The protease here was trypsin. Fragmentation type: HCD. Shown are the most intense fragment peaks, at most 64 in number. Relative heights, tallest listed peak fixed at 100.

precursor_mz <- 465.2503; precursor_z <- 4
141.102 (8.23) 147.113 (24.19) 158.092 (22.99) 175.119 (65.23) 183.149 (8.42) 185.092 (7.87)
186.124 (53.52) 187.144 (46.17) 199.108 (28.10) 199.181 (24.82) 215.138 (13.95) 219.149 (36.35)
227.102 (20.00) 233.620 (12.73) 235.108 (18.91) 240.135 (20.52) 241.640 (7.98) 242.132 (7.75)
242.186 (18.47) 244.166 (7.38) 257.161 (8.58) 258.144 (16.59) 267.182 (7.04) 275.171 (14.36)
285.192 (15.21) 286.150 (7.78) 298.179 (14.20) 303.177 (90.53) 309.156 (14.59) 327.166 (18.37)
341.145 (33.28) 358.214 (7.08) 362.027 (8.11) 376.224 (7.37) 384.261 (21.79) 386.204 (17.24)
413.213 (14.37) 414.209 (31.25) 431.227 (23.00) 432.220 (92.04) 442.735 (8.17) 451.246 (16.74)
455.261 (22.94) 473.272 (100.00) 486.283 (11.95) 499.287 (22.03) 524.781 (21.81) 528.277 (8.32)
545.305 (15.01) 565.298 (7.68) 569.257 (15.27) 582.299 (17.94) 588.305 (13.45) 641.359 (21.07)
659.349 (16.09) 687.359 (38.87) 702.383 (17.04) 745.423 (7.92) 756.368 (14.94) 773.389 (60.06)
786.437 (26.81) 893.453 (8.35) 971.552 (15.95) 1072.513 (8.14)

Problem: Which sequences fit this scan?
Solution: LKPENLDFKNNLEGAR
Est. probability: 99%
Next best: none

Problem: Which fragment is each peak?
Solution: 175.119 is y1, 303.177 is y3, 432.220 is y4, 545.305 is y5, 659.349 is y6, 773.389 is y7, 451.246 is y8²⁺, 524.781 is y9²⁺, 582.299 is y10²⁺, 242.186 is b2, 158.092 is y1-NH3, 286.150 is y3-NH3, 414.209 is y4-H2O, 528.277 is y5-NH3, 756.368 is y7-NH3, 442.735 is y8-NH3²⁺, 565.298 is b5-NH3, 341.145 is internal PEN, 569.257 is internal PENLD

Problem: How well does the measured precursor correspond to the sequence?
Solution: The expected m/z is 465.2509, making the error -1.3 ppm.

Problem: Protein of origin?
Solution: Serpin B7 (SERPINB7, A0A9L0RQL7), residues 380 to 395.